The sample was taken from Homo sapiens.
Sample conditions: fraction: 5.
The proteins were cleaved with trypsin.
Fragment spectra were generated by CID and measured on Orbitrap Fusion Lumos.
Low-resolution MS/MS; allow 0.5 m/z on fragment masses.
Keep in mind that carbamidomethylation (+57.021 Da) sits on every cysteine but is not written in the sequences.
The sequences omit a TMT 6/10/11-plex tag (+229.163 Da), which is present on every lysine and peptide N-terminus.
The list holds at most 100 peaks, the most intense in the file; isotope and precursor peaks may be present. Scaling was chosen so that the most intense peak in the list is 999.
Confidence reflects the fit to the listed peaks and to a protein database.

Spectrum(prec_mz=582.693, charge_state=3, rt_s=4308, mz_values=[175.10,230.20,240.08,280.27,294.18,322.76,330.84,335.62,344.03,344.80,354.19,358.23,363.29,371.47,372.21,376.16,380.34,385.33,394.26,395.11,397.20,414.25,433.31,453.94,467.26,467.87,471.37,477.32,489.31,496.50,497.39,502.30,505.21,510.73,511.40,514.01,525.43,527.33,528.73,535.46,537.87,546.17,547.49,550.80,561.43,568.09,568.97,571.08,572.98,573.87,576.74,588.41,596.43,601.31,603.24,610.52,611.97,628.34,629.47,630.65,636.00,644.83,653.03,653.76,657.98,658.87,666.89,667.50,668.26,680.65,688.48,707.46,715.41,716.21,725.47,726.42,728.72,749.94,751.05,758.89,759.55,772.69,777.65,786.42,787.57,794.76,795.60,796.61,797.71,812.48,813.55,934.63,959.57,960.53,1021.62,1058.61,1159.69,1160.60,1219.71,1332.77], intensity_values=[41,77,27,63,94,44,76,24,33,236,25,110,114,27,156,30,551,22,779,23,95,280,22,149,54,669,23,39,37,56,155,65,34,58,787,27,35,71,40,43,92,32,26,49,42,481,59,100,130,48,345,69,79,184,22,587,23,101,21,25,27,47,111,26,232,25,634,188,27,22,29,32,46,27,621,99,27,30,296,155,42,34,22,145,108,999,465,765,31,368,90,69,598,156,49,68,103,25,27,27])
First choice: KTVFSPTLPAAR [almost certain, 99%]
Elemental formula: C75[13C]8H138N18[15N]2O20
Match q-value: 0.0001
Residues the ladder does not order: P9-A10
Marked peaks: 511.40 (b5++) | 394.26 (b3++) | 467.87 (b4++) | 666.89 (b8++) | 725.47 (y7) | 959.57 (y9) | 610.52 (b7++) | 812.48 (y8) | 576.74 (p-H2O+++) | 751.05 (b10++) | 414.25 (y4) | 344.80 (b2++) | 657.98 (b8-H2O++) | 601.31 (b7-H2O++) | 960.53 (y9 M+1) | 786.42 (b11++) | 363.29 (y7++) | 1159.69 (y11) | 628.34 (y6) | 726.42 (y7 M+1) | 397.20 (y4-NH3) | 294.18 (b1++) | 813.55 (y8 M+1) | 527.33 (y5) | 934.63 (b4) | 1058.61 (y10) | 1021.62 (b5) | 759.55 (a3) | 175.10 (y1) | 688.48 (b2) | 1332.77 (b8) | 1219.71 (b7) | 1160.60 (y11 M+1) | 629.47 (y6 M+1)